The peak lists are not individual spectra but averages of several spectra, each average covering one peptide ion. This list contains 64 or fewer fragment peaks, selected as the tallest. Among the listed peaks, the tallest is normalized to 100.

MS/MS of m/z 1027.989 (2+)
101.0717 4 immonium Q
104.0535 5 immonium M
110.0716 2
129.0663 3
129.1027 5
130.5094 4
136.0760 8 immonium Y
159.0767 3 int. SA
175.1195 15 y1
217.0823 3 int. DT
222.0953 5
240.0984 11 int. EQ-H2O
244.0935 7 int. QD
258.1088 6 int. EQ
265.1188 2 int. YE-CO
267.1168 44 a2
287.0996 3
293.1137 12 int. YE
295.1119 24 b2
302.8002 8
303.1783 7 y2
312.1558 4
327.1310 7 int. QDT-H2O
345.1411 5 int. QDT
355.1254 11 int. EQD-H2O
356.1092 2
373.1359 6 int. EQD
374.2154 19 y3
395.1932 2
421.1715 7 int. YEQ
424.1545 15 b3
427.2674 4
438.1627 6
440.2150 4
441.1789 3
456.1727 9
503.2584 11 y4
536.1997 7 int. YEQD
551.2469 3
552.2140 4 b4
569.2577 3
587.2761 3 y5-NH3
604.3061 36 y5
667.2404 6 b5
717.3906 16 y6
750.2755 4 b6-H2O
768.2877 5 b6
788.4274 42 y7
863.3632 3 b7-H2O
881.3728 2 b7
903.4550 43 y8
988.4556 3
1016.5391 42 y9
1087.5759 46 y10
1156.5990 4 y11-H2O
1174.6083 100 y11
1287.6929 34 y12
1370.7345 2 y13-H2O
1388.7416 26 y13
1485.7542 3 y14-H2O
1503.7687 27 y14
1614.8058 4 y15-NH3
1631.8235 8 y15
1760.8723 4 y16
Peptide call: MYEQDTLSALDAITEAQR
Assignment confidence: high
Backbone bonds with an ion: 16 of 17

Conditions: Sample source (organism): Escherichia coli. The method of fragmentation was HCD.